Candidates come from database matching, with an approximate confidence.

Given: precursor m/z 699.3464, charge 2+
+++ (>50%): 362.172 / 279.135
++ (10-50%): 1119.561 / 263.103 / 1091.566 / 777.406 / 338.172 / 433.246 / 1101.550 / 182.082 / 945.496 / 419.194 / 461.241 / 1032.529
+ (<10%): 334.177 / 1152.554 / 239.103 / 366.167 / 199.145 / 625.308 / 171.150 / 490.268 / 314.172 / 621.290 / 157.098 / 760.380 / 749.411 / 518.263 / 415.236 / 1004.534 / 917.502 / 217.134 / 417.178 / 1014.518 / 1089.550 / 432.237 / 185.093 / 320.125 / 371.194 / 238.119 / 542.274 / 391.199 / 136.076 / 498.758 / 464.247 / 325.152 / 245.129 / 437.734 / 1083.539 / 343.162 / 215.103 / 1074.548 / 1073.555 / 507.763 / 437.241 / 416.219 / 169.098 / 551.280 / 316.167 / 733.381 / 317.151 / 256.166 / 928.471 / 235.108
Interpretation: QFRPTFPASSPY
Est. probability: 0.99
PTMs: none
Monoisotopic mass: 1396.6776 Da
Intensity explained: 50%
Bond coverage: 7 of 11
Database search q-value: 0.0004
Protein's organism: Homo sapiens
Measured neutral mass: 1396.678 Da
Specificity: one end was not made by the enzyme
Residues whose order the peaks leave open: Q1-R3, P4-F6
Matched peaks:
  279.14 y2
  1119.56 b10
  1091.57 a10
  777.41 b6
  1101.55 b10-H2O
  182.08 y1
  945.50 b8
  1032.53 b9
  366.17 y3
  621.29 y6
  157.10 internal-SP-CO
  760.38 b6-NH3
  749.41 a6
  1004.53 a9
  917.50 a8
  217.13 internal-FP-CO
  1014.52 b9-H2O
  432.24 b3
  185.09 internal-SP
  136.08 immonium Y
  464.25 b8-H2O^2+
  245.13 internal-FP
  437.73 b7^2+
  343.16 internal-PASS
  507.76 b9-H2O^2+
  169.10 internal-PA
  551.28 b10-H2O^2+
  316.17 internal-FPA
  928.47 b8-NH3

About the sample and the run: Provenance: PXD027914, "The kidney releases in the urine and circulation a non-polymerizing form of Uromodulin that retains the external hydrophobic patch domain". The sample is from Homo sapiens. Protease used: chymotrypsin. Fragment ions were generated by HCD.